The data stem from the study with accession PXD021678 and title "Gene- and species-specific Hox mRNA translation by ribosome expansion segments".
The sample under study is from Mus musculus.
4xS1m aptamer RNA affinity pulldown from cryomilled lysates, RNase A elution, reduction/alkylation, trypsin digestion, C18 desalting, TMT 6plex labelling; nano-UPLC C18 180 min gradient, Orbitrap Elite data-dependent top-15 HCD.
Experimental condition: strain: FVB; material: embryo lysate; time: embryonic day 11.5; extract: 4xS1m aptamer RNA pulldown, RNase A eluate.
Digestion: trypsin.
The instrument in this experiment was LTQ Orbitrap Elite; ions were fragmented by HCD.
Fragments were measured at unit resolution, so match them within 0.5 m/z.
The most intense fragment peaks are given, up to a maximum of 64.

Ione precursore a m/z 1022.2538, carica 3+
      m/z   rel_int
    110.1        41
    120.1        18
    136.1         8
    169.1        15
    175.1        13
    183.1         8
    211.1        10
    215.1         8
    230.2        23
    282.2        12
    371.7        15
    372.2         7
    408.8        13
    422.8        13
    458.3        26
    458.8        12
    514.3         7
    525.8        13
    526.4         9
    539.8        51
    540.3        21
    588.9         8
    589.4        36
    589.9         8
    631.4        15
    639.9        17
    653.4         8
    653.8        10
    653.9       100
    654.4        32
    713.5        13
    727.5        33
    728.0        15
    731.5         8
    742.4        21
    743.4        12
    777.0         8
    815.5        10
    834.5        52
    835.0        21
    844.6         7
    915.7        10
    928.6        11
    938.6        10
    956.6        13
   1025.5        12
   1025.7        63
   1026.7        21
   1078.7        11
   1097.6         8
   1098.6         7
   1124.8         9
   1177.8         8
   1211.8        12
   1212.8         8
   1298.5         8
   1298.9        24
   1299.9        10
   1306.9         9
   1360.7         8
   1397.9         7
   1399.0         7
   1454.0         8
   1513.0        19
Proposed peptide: [TMT6plex]-SK[TMT6plex]GIAYVEFVDVSSVPLAIGLTGQR
Probability: 99%
Modified residues: a TMT 6/10/11-plex tag on the N-terminus and a TMT 6/10/11-plex tag on K2
Formula: C134[13C]8H232N32[15N]2O40
Explained intensity: 60%
Bond coverage: 17 of 24
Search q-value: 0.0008
From protein: RNA-binding protein 39 (Rbm39, Q8VH51)
Protein's organism: Mus musculus
Measured neutral mass: 3063.740 Da
Peak assignments: {"immonium F": 120.1, "immonium Y": 136.1, "y1": 175.1, "b4++": 422.8, "b5++": 458.3, "b6++": 539.8, "b7++": 589.4, "y6": 631.4, "b8++": 653.9, "b3-H2O": 713.5, "b9++ or y7-NH3": 727.5, "b3": 731.5, "b10++": 777.0, "y8": 815.5, "b11++": 834.5, "b4": 844.6, "b5": 915.7, "y9": 928.6, "y10": 1025.7, "y10 13C": 1026.7, "b6": 1078.7, "y11": 1124.8, "b7": 1177.8, "y12": 1211.8, "y12 13C": 1212.8, "y13": 1298.9, "y13 13C": 1299.9, "b8": 1306.9, "y14": 1397.9, "y14 13C": 1399.0, "b9": 1454.0, "y15": 1513.0}